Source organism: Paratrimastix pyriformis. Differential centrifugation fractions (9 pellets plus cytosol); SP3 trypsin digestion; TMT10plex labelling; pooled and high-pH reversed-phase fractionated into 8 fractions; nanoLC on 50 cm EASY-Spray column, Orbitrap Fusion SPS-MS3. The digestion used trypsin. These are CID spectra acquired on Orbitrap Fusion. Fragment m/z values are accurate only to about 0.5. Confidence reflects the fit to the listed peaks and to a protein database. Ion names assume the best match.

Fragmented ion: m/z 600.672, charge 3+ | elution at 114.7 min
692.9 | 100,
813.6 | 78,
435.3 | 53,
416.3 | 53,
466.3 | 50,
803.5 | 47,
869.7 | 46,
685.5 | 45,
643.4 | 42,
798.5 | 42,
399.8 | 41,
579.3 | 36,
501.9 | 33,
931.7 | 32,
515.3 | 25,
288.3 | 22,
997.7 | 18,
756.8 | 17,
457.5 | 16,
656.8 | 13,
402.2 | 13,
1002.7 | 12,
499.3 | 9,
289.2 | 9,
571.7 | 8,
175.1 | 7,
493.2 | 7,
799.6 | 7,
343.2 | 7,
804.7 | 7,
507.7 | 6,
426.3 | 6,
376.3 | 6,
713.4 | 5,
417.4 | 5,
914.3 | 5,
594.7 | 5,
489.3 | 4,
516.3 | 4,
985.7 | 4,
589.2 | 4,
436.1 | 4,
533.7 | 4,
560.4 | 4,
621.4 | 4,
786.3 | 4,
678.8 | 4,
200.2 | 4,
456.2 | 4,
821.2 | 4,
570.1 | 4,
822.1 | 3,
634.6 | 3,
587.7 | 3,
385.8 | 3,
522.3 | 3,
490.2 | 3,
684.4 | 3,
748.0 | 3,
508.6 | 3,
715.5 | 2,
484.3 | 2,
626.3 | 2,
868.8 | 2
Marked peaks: {"175.1": "y1", "288.3": "y2", "416.3": "y3", "515.3": "y4", "643.4": "y5", "803.5": "y6", "402.2": "y6(2+)", "931.7": "y7", "466.3": "y7(2+)", "1002.7": "y8", "501.9": "y8(2+)", "685.5": "b4", "798.5": "b5", "869.7": "b6", "435.3": "b6(2+)", "997.7": "b7", "499.3": "b7(2+)", "579.3": "b8(2+)", "692.9": "b10(2+)", "756.8": "b11(2+)", "813.6": "b12(2+)", "748.0": "b11-H2O(2+)", "417.4": "y3 13C", "516.3": "y4 13C", "799.6": "b5 13C"}
What it could be:
1. [TMT6plex]-ILNDLAQC[Carbamidomethyl]QVQIR 99%
Modifications: a TMT 6/10/11-plex tag on the N-terminus and carbamidomethylation on C8; Calculated monoisotopic mass: 1798.9926 Da; Share of listed intensity explained: 78%; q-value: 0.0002; From protein: N-terminal acetyltransferase A complex auxiliary subunit NAA15 (PAPYR_9584, A0ABQ8UAQ7); Protein positions: 120-132; Residues whose order the peaks leave open: I1-D4